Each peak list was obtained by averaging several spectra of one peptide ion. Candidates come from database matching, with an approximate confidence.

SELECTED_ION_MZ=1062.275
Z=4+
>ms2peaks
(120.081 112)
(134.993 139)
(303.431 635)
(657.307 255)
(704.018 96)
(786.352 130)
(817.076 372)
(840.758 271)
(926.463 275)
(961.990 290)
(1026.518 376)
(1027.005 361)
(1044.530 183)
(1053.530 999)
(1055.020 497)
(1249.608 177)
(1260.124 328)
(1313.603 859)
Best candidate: AADHVIDIGPGAGVHGGEVVAEGPLEAIMAVPESLTGQYM[Oxidation]SGK (60%)
Fragment annotation:
- y7, 786.352
- y12, 1313.603
- y12^2+, 657.307
- y42^4+, 1044.530
- b20^2+, 926.463
- b21^2+, 961.990
- b22^2+, 1026.518
- b23^2+, 1055.020
- b27^2+, 1260.124
- y12-64, 1249.608
- b22^2+ iso1, 1027.005

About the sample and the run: Organism of origin: Escherichia coli. The technique used to fragment the peptides was HCD.